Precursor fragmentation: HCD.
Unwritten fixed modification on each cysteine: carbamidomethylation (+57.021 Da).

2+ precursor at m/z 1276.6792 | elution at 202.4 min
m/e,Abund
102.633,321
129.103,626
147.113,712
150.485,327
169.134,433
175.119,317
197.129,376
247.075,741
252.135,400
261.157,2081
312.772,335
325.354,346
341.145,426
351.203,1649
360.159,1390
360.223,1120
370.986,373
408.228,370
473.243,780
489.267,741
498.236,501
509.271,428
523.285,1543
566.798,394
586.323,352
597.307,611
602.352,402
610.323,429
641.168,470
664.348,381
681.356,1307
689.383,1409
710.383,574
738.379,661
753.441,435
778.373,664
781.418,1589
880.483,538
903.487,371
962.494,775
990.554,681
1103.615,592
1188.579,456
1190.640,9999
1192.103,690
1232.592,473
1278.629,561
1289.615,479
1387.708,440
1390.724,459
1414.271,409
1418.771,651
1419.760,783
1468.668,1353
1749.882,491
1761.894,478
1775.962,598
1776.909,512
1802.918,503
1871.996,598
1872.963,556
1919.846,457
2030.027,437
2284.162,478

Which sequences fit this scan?
TAPPGVSAGPDAISEVLSTLSLEVNK
Probability correct: 0.99

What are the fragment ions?
147.113 -> y1; 261.157 -> y2; 360.223 -> y3; 489.267 -> y4; 602.352 -> y5; 689.383 -> y6; 990.554 -> y9; 1103.615 -> y10; 1418.771 -> y13; 1871.996 -> y18; 2030.027 -> y20; 1190.640 -> y24++; 523.285 -> b6; 610.323 -> b7; 681.356 -> b8; 738.379 -> b9; 129.103 -> y1-H2O; 252.135 -> b3-H2O; 710.383 -> a9; 341.145 -> internal-AGPD; 351.203 -> internal-PPGV; 509.271 -> internal-PPGVSA

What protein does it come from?
Lipopolysaccharide-responsive and beige-like anchor protein (LRBA, P50851), residues 1625 to 1650.

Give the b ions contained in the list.
b6, b7, b8 and b9.

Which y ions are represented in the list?
y1, y2, y3, y4, y5, y6, y9, y10, y13, y18, y20 and y24.

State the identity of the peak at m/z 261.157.
The signal at m/z 261.157 corresponds to y2, namely the last 2 residues (NK), charge 1+.